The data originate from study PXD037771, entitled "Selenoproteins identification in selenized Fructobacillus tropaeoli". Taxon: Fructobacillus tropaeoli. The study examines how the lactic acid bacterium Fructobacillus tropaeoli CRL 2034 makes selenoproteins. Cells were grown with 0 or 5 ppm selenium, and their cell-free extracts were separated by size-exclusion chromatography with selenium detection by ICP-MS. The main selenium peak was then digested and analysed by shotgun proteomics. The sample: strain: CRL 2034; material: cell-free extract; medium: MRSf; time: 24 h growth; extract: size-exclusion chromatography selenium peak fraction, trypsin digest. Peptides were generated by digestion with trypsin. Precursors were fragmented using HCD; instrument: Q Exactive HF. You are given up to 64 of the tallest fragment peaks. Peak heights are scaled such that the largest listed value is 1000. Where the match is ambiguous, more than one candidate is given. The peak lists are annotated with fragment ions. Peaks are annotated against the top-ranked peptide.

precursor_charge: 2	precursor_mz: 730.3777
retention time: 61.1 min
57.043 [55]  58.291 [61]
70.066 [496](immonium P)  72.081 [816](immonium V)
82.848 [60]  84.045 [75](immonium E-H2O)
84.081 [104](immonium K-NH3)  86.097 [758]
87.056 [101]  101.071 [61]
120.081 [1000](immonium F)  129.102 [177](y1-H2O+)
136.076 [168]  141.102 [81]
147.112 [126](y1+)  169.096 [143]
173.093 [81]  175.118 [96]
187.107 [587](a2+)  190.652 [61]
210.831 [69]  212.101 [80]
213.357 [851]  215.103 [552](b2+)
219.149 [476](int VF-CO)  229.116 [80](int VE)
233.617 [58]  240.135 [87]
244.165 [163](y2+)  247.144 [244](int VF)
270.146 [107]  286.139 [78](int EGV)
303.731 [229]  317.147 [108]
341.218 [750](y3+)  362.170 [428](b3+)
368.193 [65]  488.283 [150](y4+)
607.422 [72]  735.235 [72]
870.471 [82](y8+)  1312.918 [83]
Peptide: DVFVEPEGVFPPK [almost certain, 99%]
Molecular formula: C70H102N14O20; Calculated mass: 1458.7395 Da; Explained intensity: 64%; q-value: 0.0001; Observed mass: 1458.741 Da; Residues the ladder does not order: D1-V2, V4-E5, P6-V9